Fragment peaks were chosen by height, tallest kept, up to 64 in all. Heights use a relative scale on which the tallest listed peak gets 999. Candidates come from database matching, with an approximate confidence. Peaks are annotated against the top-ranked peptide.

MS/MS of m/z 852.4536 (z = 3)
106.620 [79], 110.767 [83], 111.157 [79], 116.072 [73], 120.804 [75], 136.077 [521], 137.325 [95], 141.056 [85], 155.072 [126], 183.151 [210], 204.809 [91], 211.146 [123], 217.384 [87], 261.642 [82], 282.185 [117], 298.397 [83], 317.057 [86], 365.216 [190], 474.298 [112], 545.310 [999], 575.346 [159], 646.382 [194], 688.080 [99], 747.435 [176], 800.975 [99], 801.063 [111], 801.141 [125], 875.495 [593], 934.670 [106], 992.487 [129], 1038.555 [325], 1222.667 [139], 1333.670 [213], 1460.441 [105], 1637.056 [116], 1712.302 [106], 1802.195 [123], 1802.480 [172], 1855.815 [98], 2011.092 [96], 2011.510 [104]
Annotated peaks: 545.310: y(5) | 992.487: y(9) | 1333.670: y(12) +PLM | 474.298: b(2) +[+229.1629]-ML | 575.346: b(3) +T | 646.382: b(4) +A | 747.435: b(5) +T | 875.495: b(6) +Q | 1038.555: b(7) +Y | 1222.667: b(9) +IA | 183.151: internal PL-CO | 211.146: internal PL | 282.185: internal IAP | 136.077: imm(Y)
Proposed peptide: [+229.1629]-MLTATQYIAPLMANFDPSVSR (probable, 90%)
Mods: a TMT 6/10/11-plex tag on the N-terminus; Elemental formula: C111[13C]4H184N27[15N]O33S2; Precursor error: +10.3 ppm; Explained intensity: 59%; Cleavages seen: 9 of 20; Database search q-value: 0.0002; From protein: Plexin domain-containing protein 2 (Plxdc2, Q9DC11); Residues: 192-212; Precursor neutral mass: 2554.339 Da

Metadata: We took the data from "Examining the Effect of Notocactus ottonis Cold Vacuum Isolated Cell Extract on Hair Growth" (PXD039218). Proteins were subjected to digestion with trypsin. These are HCD spectra acquired on Q Exactive.